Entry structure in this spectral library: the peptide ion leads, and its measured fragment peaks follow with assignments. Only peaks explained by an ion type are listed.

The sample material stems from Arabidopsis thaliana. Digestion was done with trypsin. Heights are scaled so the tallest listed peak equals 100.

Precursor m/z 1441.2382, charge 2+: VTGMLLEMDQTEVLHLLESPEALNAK
240.1336	13	b3-H2O
290.1139	15	internal TGM
332.1919	40	y3
403.1978	23	internal TGML
445.2753	19	y4
502.2674	24	b5
516.3140	31	y5
615.3509	15	b6
742.4054	78	y7
744.3952	22	b7
829.4393	74	y8
875.4377	12	b8
958.4836	40	y9
990.4641	20	b9
1071.5646	65	y10
1118.5219	12	b10
1184.6471	63	y11
1190.6093	25	y21++
1321.7061	91	y12
1348.6223	12	b12
1432.2278	100	precursor-H2O++
1434.7816	66	y13
1447.6760	20	b13
1533.8658	36	y14
1697.8120	50	b15
1763.9457	33	y16
1810.9071	49	b16
1892.0193	50	y17
1923.9697	56	b17
2007.0393	54	y18
Chance of being right: 0.99

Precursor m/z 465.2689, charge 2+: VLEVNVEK
147.1129	4	y1
185.1650	55	a2
186.1236	4	internal VN-CO
201.1235	5	internal EV-CO
213.1615	23	b2
214.1190	8	internal VN
215.1393	4	internal LE-CO
229.1178	2	internal EV
243.1338	5	internal LE
258.1446	6	y2-H2O
276.1563	9	y2
325.1513	8	internal EVN-H2O
342.2024	4	b3
343.1614	17	internal EVN
375.2233	7	y3
415.7343	2	y7++
442.2288	9	internal EVNV
456.2490	3	internal LEVN
472.2424	2	y4-NH3
489.2665	16	y4
588.3368	27	y5
699.3624	13	y6-H2O
717.3780	100	y6
830.4620	44	y7
Chance of being right: 0.99

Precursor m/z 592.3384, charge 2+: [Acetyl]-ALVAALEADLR
227.1395	38	b2
288.2018	28	y2
326.2072	48	b3
397.2482	31	b4
603.3101	22	y5
716.3983	36	y6
858.4620	100	y8
Chance of being right: 0.99

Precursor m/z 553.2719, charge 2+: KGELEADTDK
147.1125	23	y1
168.1122	2	b2-H2O
169.0967	5	b2-NH3
186.1234	3	b2
187.0709	3	internal GE
217.0814	3	internal DT
243.1339	8	internal EL
262.1393	15	y2
287.1705	3	a3
288.1184	2	internal ADT
297.1558	5	b3-H2O
298.1389	6	b3-NH3
315.1665	5	b3
363.1863	37	y3
400.2555	2	a4
428.2506	3	b4
429.1989	5	internal GELE
478.2123	13	y4
544.7606	42	precursor-NH3++
549.2515	25	y5
557.2924	5	b5
628.3295	11	b6
660.2851	7	y6-H2O
678.2918	21	y6
743.3543	30	b7
791.3742	27	y7
902.4067	4	y8-H2O
920.4166	27	y8
959.4388	35	b9
977.4406	100	y9
Chance of being right: 0.99